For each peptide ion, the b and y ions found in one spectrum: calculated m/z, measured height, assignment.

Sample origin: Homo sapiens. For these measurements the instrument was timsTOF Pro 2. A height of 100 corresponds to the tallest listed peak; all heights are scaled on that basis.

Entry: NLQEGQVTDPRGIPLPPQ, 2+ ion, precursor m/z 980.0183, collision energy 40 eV
341.182	100	y3
356.193	55	b3
485.235	76	b4
551.319	75	y5
769.384	70	b7
877.525	46	y8
974.578	56	y9
1190.653	68	y11
1238.612	75	b11
1289.721	29	y12
1408.718	25	b13
1618.855	46	b15

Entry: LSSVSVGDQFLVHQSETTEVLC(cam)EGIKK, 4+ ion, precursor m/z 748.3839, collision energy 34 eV
288.155	93	b3
387.224	25	b4
424.239	25	y7 2+
474.256	76	b5
574.356	66	y5
734.387	25	y6
749.388	89	b14 2+
847.471	33	y7
929.472	100	y16 2+
986.014	98	y17 2+
1075.582	48	y9
1123.578	60	y19 2+
1176.629	16	y10
1209.602	45	y21 2+
1302.652	22	y23 2+

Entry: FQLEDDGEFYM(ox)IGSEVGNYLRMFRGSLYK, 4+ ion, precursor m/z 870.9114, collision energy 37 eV
276.134	58	b2
310.176	54	y2
389.218	86	b3
510.292	74	y4
518.261	27	b4
633.288	46	b5
748.315	24	b6
802.922	81	y13 2+
805.336	54	b7
870.483	100	y7
934.379	31	b8
960.493	65	y16 2+
989.004	97	y17 2+
1045.546	40	y18 2+
1081.447	26	b9
1119.064	39	y19 2+
1200.596	49	y20 2+
1244.511	34	b10

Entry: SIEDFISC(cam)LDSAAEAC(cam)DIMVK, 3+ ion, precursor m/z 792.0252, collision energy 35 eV
330.166	27	b3
377.222	77	y3
445.193	36	b4
490.306	62	y4
518.744	93	y9 2+
592.261	99	b5
705.345	75	b6
765.363	79	y6
792.377	90	b7
836.400	100	y7
891.907	53	y16 2+
952.408	60	b8
965.441	40	y17 2+
965.443	42	y8
1036.480	71	y9
1065.492	22	b9
1107.517	55	y10
1180.519	37	b10
1194.549	39	y11
1309.576	40	y12

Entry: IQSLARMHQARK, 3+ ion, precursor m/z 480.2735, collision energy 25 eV
242.150	32	b2
329.182	17	b3
374.251	42	y3
469.255	38	b8 2+
499.277	23	y8 2+
555.819	41	y9 2+
599.335	100	y10 2+
646.854	6	b11 2+
663.365	45	y11 2+

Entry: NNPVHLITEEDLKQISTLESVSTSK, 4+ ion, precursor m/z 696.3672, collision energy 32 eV
229.093	68	b2
369.187	70	y7 2+
422.225	55	y4
425.729	59	y8 2+
476.253	55	y9 2+
521.293	51	y5
562.273	40	b5
608.325	100	y6
631.804	37	b11 2+
640.341	54	y12 2+
675.357	49	b6
737.368	77	y7
760.930	46	y14 2+
788.441	45	b7
816.423	46	b14 2+
818.444	56	y15 2+
850.452	40	y8
872.965	13	b15 2+
882.965	34	y16 2+
947.486	25	y17 2+
951.499	20	y9
967.005	37	b17 2+
998.010	63	y18 2+
1018.532	24	b9
1038.531	27	y10
1054.552	22	y19 2+
1111.094	55	y20 2+
1147.574	30	b10
1262.601	23	b11
1375.685	22	b12

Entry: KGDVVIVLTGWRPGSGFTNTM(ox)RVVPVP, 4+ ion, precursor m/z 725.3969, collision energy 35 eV
312.192	73	y3
463.289	100	b9 2+
499.287	39	b5
612.372	46	b6
662.890	47	b12 2+
711.417	59	b13 2+
711.440	61	b7
824.524	59	b8
885.489	38	b17 2+
1144.104	33	y21 2+

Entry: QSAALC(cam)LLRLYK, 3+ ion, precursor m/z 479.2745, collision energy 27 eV
483.284	100	y7 2+
539.826	67	y8 2+
575.344	79	y9 2+
579.361	77	y4
610.863	83	y10 2+
645.355	72	b11 2+
654.379	66	y11 2+
692.445	60	y5
805.529	79	y6
965.560	46	y7
1078.644	40	y8

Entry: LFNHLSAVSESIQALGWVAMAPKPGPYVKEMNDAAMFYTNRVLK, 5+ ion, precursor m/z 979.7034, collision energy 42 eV
375.203	41	b3
512.262	36	b4
549.783	80	b10 2+
593.299	78	b11 2+
625.346	50	b5
649.841	61	b12 2+
712.378	50	b6
713.870	63	b13 2+
714.869	59	y12 2+
749.388	74	b14 2+
783.415	47	b7
805.930	70	b15 2+
837.411	58	y14 2+
882.483	98	b8
969.515	51	b9
1012.534	89	b19 2+
1015.514	100	y17 2+
1098.558	53	b10
1145.572	54	y19 2+
1171.629	43	y9
1185.590	34	b11
1222.609	82	y21 2+
1298.674	53	b12
1313.703	29	y11
1426.733	14	b13
1471.740	70	y26 2+

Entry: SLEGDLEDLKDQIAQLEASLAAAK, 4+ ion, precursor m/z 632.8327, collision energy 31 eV
330.166	53	b3
360.224	57	y4
473.308	30	y5
502.214	41	b5
560.340	50	y6
631.377	56	y7
672.320	100	b12 2+
714.888	55	y14 2+
728.862	56	b13 2+
760.420	53	y8
835.478	31	y16 2+
859.368	69	b8
873.504	28	y9
949.473	47	b17 2+
972.452	13	b9
1001.563	35	y10
1072.600	36	y11
1100.547	34	b10
1343.633	20	b12
1527.754	26	b14